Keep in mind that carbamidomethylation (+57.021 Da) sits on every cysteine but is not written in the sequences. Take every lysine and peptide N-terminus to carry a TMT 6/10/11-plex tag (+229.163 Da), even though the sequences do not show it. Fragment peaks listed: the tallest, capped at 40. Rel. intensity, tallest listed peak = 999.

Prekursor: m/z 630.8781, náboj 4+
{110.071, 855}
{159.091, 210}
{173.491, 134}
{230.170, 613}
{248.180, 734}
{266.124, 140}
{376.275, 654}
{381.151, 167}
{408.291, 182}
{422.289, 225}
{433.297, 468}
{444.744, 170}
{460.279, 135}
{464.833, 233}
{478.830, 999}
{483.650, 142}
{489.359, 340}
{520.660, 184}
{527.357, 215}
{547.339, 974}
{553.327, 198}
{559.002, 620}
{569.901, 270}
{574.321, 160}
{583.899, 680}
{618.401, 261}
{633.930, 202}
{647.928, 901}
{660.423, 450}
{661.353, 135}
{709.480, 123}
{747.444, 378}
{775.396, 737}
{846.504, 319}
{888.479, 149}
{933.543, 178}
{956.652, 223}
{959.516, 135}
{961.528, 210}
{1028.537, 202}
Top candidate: MQ(deam)REIVALAPSTM(ox)KIK
Match confidence: very weak, 20%
Competing matches: MQR(cit)EIVALAPSTM(ox)KIK (very weak, 10%)
Identified fragments for the leading candidate: 376.28 = y1, 489.36 = y2, 775.40 = b4, 888.48 = b5, 444.74 = b5^2, 230.17 = cleaved tag

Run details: The sample was prepared from Sus scrofa domesticus. Peptides were generated by digestion with trypsin. Instrument used: Orbitrap Fusion. Fragmentation used: HCD.